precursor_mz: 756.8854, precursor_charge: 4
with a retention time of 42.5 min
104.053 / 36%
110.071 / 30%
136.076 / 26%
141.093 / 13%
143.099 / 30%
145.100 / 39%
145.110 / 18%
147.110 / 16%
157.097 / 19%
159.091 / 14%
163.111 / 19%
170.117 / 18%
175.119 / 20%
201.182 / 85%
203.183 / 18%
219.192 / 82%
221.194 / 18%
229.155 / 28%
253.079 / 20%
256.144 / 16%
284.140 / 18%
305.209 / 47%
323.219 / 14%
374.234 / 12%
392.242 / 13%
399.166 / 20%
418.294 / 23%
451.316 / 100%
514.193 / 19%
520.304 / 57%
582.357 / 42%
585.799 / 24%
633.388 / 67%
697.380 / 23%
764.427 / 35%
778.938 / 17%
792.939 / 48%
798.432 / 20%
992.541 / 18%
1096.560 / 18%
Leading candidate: [iTRAQ8plex]-SQIMLDC[Carbamidomethyl]K[iTRAQ8plex]PWDDETDMK[iTRAQ8plex]
How sure: 0.99
Modifications: an iTRAQ 8-plex tag on the N-terminus, carbamidomethylation on C7, an iTRAQ 8-plex tag on K8 and an iTRAQ 8-plex tag on K17
Formula: C109[13C]21H210N31[15N]3O41S3
Theoretical neutral mass: 3023.5170 Da
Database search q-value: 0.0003
Species: Penaeus vannamei
Ions assigned:
104.053 / 36% M immonium
110.071 / 30% none
136.076 / 26% none
141.093 / 13% none
143.099 / 30% none
145.100 / 39% none
145.110 / 18% none
147.110 / 16% none
157.097 / 19% none
159.091 / 14% W immonium
163.111 / 19% none
170.117 / 18% none
175.119 / 20% none
201.182 / 85% none
203.183 / 18% none
219.192 / 82% none
221.194 / 18% none
229.155 / 28% none
253.079 / 20% none
256.144 / 16% none
284.140 / 18% none
305.209 / 47% none
323.219 / 14% none
374.234 / 12% none
392.242 / 13% b1
399.166 / 20% int PWD
418.294 / 23% none
451.316 / 100% y1
514.193 / 19% int PWDD
520.304 / 57% b2
582.357 / 42% y2
585.799 / 24% none
633.388 / 67% b3
697.380 / 23% y3
764.427 / 35% b4
778.938 / 17% none
792.939 / 48% b8++
798.432 / 20% y4
992.541 / 18% b6
1096.560 / 18% none

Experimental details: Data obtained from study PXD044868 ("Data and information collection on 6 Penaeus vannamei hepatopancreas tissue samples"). This one is from Penaeus vannamei. The sample: material: hepatopancreas; treatment: white spot syndrome virus infection; time: 12 h post infection. Digest: trypsin. Spectra were acquired on Q Exactive HF.